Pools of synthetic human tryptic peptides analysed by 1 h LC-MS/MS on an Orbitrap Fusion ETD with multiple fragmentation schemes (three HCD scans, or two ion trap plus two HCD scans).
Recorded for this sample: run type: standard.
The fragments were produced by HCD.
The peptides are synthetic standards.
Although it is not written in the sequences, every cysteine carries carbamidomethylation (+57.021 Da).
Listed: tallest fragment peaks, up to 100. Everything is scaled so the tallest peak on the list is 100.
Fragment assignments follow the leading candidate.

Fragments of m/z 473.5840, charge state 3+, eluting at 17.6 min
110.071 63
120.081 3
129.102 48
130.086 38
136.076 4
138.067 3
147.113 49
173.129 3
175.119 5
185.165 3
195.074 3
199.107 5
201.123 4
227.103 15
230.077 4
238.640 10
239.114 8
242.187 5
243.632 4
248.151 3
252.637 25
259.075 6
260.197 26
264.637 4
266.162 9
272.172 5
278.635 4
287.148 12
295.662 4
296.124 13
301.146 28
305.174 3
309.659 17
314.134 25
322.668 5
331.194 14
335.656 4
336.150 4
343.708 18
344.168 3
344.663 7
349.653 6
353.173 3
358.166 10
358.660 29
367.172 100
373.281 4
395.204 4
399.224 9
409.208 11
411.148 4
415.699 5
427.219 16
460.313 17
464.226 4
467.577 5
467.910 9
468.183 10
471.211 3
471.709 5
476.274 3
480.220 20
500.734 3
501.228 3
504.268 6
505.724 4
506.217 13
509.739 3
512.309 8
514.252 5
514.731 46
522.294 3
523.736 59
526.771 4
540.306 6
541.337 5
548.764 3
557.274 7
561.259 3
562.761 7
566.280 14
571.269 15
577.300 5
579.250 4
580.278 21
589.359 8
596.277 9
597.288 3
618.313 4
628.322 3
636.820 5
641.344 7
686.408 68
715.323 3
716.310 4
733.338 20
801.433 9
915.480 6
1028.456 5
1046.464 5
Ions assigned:
* 110.071 = imm. H
* 129.102 = y1-H2O
* 130.086 = y1-NH3
* 147.113 = y1
* 173.129 = int. SI-CO
* 199.107 = int. PE-CO
* 201.123 = int. SI
* 227.103 = int. PE
* 230.077 = int. ND
* 239.114 = int. TH
* 242.187 = y2-H2O
* 243.632 = b4-H2O 2+
* 248.151 = b2-H2O
* 252.637 = b4 2+
* 260.197 = y2
* 266.162 = b2
* 296.124 = int. PES-H2O
* 301.146 = b5-NH3 2+
* 309.659 = b5 2+
* 314.134 = int. PES
* 343.708 = y6 2+
* 358.166 = b6-H2O 2+
* 358.660 = b6-NH3 2+
* 367.172 = b6 2+
* 373.281 = y3
* 415.699 = b7 2+
* 427.219 = int. PESI
* 460.313 = y4
* 467.577 = p-H2O 3+
* 467.910 = p-NH3 3+
* 468.183 = int. THND
* 471.211 = b8-H2O 2+
* 471.709 = b8-NH3 2+
* 476.274 = a4
* 480.220 = b8 2+
* 504.268 = b4
* 514.731 = b9-H2O 2+
* 523.736 = b9 2+
* 526.771 = y9 2+
* 540.306 = int. PESIL
* 571.269 = b10-H2O 2+
* 577.300 = y10 2+
* 580.278 = b10 2+
* 589.359 = y5
* 618.313 = b5
* 636.820 = b11 2+
* 641.344 = y11 2+
* 686.408 = y6
* 715.323 = b6-H2O
* 716.310 = b6-NH3
* 733.338 = b6
* 801.433 = y7
* 915.480 = y8
* 1028.456 = b9-H2O
* 1046.464 = b9
Top hit: HKTHNDPESILK [firm, 99%]
Monoisotopic mass: 1417.7314 Da
Precursor error: -0.8 ppm
Share of listed intensity explained: 80%
Bonds covered: 11 of 11
Observed mass: 1417.730 Da
Order taken from the database: none